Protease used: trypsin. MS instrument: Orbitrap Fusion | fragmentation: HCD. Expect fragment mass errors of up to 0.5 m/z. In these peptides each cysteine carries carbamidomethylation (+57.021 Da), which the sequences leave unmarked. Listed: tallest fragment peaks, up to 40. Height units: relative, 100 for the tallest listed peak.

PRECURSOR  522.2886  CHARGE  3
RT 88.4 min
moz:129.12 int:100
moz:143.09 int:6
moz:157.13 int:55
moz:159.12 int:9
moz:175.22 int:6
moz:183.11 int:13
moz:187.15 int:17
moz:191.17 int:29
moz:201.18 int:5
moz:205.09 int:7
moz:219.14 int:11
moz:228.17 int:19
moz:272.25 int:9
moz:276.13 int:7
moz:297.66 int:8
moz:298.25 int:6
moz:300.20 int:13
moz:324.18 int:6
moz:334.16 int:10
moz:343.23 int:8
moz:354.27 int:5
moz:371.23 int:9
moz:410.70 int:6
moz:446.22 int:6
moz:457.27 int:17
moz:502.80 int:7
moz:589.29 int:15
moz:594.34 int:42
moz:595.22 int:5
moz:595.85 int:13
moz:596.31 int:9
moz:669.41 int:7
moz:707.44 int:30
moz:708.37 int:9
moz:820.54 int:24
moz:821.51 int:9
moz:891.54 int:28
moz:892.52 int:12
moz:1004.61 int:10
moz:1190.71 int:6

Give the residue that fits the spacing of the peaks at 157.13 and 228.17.
The difference is 71.04, which corresponds to alanine (A), residue mass 71.04.

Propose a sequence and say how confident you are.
{"GVAFGELALLHNAPR": "secure"}

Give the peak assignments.
129.12: a2
157.13: b2
175.22: y1
228.17: b3
272.25: y2
297.66: y5^2
343.23: y3
354.27: y6^2
410.70: y7^2
446.22: y8^2
457.27: y4
502.80: y9^2
594.34: y5
595.22: y5 M+1
595.85: y11^2
669.41: y12^2
707.44: y6
708.37: y6 M+1
820.54: y7
821.51: y7 M+1
891.54: y8
892.52: y8 M+1
1004.61: y9
1190.71: y11

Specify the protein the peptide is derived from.
Cyclic nucleotide-binding domain-containing protein (AB1Y20_006980, A0AB34J013), residues 175 to 189.

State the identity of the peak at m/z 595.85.
What appears at m/z 595.85 is y11^2, namely the last 11 residues (GELALLHNAPR), charge 2+.

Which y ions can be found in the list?
y1, y2, y3, y4, y5, y6, y7, y8, y9, y11 and y12.

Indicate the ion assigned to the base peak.
m/z 129.12 = a2; the first 2 residues (GV), charge 1+, minus CO.